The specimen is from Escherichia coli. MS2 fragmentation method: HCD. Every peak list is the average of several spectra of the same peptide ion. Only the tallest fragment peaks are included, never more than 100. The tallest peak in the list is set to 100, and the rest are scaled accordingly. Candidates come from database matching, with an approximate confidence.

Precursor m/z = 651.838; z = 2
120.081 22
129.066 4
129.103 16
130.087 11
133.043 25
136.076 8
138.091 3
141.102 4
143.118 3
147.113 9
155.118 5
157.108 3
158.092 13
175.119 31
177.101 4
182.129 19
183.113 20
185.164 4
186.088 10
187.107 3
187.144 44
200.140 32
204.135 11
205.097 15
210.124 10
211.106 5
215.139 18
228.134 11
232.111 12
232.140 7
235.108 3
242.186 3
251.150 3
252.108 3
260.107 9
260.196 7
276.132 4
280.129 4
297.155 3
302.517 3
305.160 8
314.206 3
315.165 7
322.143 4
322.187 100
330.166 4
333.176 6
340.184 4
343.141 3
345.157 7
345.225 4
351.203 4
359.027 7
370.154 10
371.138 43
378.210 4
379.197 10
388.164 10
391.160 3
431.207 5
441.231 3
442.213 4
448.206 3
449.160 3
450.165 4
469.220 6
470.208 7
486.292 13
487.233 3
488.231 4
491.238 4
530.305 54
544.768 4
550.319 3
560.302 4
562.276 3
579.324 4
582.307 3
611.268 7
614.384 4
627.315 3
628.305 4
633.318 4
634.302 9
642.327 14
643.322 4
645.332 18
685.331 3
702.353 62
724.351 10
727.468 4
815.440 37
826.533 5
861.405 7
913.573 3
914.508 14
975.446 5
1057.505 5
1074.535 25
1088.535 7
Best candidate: TILNHLYDEGK
Confidence: 99%
PTMs: none; Formula: C58H91N15O19; Calculated monoisotopic mass: 1301.6616 Da; Bond coverage: 9 of 10; From protein: Uncharacterized protein YcgB (ycgB, P29013); Location: 292-302; Protein's organism: Escherichia coli; Order taken from the database: T1-I2
Fragment matches: y1-H2O 129.103; y1-NH3 130.087; imm Y 136.076; y1 147.113; y2-NH3 187.107; a2 187.144; y2 204.135; b2 215.139; y3-H2O 315.165; y3 333.176; y7^2 431.207; y4 448.206; y8^2 488.231; y9^2 544.768; b5 579.324; y5 611.268; parent-NH3^2 643.322; y6 724.351; y7 861.405; y8 975.446; y9 1088.535